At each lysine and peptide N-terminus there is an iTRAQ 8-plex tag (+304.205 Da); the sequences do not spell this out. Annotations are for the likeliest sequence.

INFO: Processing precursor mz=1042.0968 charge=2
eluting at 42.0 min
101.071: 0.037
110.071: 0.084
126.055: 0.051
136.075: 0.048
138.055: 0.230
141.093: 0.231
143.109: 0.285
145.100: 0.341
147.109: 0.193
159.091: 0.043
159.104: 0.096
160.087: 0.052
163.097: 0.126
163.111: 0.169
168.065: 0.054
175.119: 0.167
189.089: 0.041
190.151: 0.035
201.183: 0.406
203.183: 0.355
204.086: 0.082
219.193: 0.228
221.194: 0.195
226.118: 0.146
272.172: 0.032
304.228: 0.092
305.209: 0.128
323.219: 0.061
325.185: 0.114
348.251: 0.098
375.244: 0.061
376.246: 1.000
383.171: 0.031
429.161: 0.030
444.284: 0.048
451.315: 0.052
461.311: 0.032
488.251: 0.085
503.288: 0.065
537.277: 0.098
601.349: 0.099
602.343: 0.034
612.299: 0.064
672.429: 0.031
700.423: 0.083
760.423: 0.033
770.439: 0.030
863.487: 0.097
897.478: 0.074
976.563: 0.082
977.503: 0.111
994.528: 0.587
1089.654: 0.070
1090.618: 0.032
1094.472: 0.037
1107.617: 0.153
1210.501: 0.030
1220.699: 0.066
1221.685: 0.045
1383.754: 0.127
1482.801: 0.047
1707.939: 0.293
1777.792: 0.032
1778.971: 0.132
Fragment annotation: 101.07: Imm-Q, 136.08: Imm-Y, 175.12: y1, 305.21: tag ion, 325.19: int. PQV, 348.25: a1, 376.25: b1, 488.25: int. PQVY, 503.29: y4, 601.35: b3, 602.34: y11-NH3(2+), 672.43: a4, 700.42: b4, 863.49: b5, 897.48: y8, 976.56: b6, 977.50: y9-NH3, 994.53: y9, 1089.65: b7, 1107.62: y10, 1220.70: y11, 1383.75: y12, 1482.80: y13, 1707.94: y15
Interpretation: APQVYILPPPAEQLSR
Match confidence: confident, 99%
Alternative assignments: none found
Calculated mass: 2082.1780 Da; Intensity explained: 46%; Backbone bonds with an ion: 9 of 15; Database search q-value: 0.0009; Neutral mass: 2082.179 Da

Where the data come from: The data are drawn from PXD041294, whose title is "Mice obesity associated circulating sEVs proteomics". Plasma/serum diluted in PBS, differential centrifugation, ultracentrifugation at 160,000 x g with 0.22 µm filtration to isolate sEVs; trypsin digestion, iTRAQ 8-plex labelling, two-dimensional LC, Q Exactive Orbitrap DDA top 20. Conditions of this sample: organism: Mus musculus; strain: C57BL/6; material: circulating small extracellular vesicles from blood; extract: ultracentrifugation-purified small extracellular vesicles, tryptic peptides; diet: control diet and high fat diet samples mixed (iTRAQ). Cleavage enzyme: trypsin. Note that the instrument was Q Exactive.